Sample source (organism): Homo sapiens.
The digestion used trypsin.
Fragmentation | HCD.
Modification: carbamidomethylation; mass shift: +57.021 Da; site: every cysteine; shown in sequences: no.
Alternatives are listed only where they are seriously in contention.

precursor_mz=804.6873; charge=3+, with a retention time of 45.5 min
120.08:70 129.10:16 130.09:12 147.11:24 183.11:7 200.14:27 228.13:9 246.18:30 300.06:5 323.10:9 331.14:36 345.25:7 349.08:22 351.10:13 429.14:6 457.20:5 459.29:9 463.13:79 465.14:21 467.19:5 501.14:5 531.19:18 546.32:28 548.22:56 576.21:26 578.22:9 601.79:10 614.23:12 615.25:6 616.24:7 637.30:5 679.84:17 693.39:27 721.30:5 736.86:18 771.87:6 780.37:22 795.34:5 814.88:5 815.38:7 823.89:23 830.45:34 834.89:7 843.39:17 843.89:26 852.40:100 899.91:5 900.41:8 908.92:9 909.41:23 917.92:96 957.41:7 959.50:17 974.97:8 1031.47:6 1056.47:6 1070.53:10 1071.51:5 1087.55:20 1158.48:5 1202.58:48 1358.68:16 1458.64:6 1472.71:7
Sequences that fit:
1. [+43.0058]-FCNIMGSSNGVDQEHFSNVVK: 0.90
Modifications: carbamylation on the N-terminus; Chemical formula: C101H154N30O35S2; Theoretical neutral mass: 2411.0634 Da; Error: -9.7 ppm; Bond coverage: 16 of 20; Taxon: Homo sapiens; Observed mass: 2411.040 Da
Ions assigned: 147.11 = y1+ | 246.18 = y2+ | 345.25 = y3+ | 459.29 = y4+ | 546.32 = y5+ | 693.39 = y6+ | 830.45 = y7+ | 959.50 = y8+ | 1087.55 = y9+ | 1202.58 = y10+ | 601.79 = y10++ | 1358.68 = y12+ | 679.84 = y12++ | 1472.71 = y13+ | 736.86 = y13++ | 780.37 = y14++ | 823.89 = y15++ | 852.40 = y16++ | 917.92 = y17++ | 129.10 = y1-H2O+ | 130.09 = y1-NH3+ | 1070.53 = y9-NH3+ | 771.87 = y14-NH3++ | 814.88 = y15-H2O++ | 815.38 = y15-NH3++ | 843.39 = y16-H2O++ | 843.89 = y16-NH3++ | 908.92 = y17-H2O++ | 909.41 = y17-NH3++ | 200.14 = int. NI-CO | 228.13 = int. NI | 120.08 = imm. F